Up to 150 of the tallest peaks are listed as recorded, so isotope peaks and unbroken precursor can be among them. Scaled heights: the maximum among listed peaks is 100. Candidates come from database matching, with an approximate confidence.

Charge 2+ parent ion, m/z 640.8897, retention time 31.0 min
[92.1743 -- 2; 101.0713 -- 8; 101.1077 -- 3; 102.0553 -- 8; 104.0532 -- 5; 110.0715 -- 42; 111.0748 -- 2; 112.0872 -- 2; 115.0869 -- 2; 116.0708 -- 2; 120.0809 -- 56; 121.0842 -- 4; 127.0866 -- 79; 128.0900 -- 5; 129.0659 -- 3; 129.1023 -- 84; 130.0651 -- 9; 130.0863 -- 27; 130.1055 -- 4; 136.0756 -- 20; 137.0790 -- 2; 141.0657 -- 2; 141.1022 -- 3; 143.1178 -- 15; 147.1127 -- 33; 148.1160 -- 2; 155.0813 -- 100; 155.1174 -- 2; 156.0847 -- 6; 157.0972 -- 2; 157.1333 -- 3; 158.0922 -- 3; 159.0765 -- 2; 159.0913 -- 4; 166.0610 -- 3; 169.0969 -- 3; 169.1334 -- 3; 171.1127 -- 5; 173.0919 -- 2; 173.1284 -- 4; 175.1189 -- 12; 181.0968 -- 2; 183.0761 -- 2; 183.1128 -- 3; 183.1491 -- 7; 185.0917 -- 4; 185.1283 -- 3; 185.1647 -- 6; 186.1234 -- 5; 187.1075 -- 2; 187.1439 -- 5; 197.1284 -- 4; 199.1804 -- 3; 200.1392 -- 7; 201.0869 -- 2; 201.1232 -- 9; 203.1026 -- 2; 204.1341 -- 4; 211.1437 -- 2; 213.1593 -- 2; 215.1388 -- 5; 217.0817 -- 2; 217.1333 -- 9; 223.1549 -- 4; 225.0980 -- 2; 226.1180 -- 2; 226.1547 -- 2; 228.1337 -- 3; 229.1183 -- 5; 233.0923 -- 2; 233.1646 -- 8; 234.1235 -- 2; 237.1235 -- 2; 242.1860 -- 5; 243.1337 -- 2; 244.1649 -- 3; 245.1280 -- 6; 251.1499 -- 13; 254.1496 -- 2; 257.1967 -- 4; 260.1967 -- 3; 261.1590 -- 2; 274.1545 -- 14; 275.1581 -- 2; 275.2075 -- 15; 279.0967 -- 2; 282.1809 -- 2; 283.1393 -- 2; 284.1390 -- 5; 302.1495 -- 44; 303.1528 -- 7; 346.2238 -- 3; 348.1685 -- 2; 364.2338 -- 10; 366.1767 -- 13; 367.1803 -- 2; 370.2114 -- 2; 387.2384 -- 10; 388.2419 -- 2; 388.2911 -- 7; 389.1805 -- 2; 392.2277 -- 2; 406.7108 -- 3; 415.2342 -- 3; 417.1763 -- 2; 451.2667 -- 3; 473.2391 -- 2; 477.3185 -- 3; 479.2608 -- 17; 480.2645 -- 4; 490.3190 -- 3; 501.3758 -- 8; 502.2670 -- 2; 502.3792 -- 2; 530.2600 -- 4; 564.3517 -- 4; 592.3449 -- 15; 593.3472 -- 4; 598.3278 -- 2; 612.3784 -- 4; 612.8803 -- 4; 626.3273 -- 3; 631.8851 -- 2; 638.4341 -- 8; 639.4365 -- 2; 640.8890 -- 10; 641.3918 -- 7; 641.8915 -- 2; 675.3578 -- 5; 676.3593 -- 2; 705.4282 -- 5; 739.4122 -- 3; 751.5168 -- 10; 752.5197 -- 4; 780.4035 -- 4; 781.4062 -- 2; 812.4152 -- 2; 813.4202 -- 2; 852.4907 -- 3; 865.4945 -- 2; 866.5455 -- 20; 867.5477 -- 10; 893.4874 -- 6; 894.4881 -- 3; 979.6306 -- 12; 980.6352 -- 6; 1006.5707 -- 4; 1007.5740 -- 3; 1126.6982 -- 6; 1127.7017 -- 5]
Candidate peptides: {"GPFIDLHLLKK": "secure"}
Mods: none
Formula: C62H101N15O14
Theoretical neutral mass: 1279.7652 Da
Precursor mass error: -0.3 ppm
Bond coverage: 10 of 10
Organism: Aliivibrio salmonicida
Precursor neutral mass: 1279.765 Da
Marked peaks:
147.1127 → y1
275.2075 → y2
388.2911 → y3
501.3758 → y4
638.4341 → y5
751.5168 → y6
866.5455 → y7
979.6306 → y8
490.3190 → y8²⁺
1126.6982 → y9
612.3784 → y10²⁺
155.0813 → b2
302.1495 → b3
415.2342 → b4
530.2600 → b5
780.4035 → b7
893.4874 → b8
1006.5707 → b9
129.1023 → y1-H2O
130.0863 → y1-NH3
257.1967 → y2-H2O
284.1390 → b3-H2O
127.0866 → a2
274.1545 → a3
387.2384 → a4
502.2670 → a5
865.4945 → a8
631.8851 → parent-H2O²⁺
640.8890 → parent²⁺
201.1232 → int ID-CO
217.1333 → int PF-CO
223.1549 → int LH-CO
229.1183 → int ID
233.1646 → int FI-CO
242.1860 → int LK
245.1280 → int PF
251.1499 → int LH
261.1590 → int FI
364.2338 → int LHL
366.1767 → int DLH
473.2391 → int PFID
477.3185 → int LHLL
479.2608 → int IDLH
101.1077 → K immonium
110.0715 → H immonium
120.0809 → F immonium
111.0748 → H immonium isotope
121.0842 → F immonium isotope
128.0900 → a2 isotope
130.1055 → y1-H2O isotope
148.1160 → y1 isotope
156.0847 → b2 isotope
275.1581 → a3 isotope
303.1528 → b3 isotope
367.1803 → int DLH isotope
388.2419 → a4 isotope
480.2645 → int IDLH isotope
502.3792 → y4 isotope
612.8803 → y10²⁺ isotope
639.4365 → y5 isotope
641.3918 → parent²⁺ isotope
641.8915 → parent²⁺ 2nd isotope
752.5197 → y6 isotope
781.4062 → b7 isotope
867.5477 → y7 isotope
894.4881 → b8 isotope
980.6352 → y8 isotope
1007.5740 → b9 isotope
1127.7017 → y9 isotope

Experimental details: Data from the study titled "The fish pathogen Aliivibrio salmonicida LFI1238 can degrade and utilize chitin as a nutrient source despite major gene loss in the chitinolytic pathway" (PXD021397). The sample material stems from Aliivibrio salmonicida LFI1238. enzyme=trypsin. MS2 spectra: HCD, acquired on Q Exactive.